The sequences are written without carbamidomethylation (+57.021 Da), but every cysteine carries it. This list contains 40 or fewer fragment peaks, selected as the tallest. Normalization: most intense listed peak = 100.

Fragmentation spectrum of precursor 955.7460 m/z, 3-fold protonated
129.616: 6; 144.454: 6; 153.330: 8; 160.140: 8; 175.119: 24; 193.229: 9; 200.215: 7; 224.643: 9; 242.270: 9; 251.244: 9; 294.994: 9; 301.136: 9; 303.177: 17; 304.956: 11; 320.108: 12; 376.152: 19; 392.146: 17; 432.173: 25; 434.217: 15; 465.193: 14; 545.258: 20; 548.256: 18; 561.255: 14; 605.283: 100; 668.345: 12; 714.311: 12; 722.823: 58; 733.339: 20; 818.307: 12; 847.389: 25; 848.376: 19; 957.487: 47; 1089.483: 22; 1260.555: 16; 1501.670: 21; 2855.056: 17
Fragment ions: y1 +R at 175.119; y2 +Q at 303.177; y3 +M at 434.217; y4 +N at 548.256; y5 +G at 605.283; y6 +Q at 733.339; y7 +N at 847.389; y9 +NQ at 1089.483; y11 +GN at 1260.555; y13^2 +PS at 722.823; y14 +G at 1501.670; b3 +GMM at 320.108; y13-17^2 at 714.311
Candidates: {"GMMGMLASQQNQSGPSGNNQNQGNMQR": "90%"}
Modified residues: none | Matched intensity: 53% | Source protein: TAR DNA-binding protein 43 (TARDBP, Q13148) | Position in protein: 335-361

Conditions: Taxon: Homo sapiens. The peptide ions were fragmented by HCD.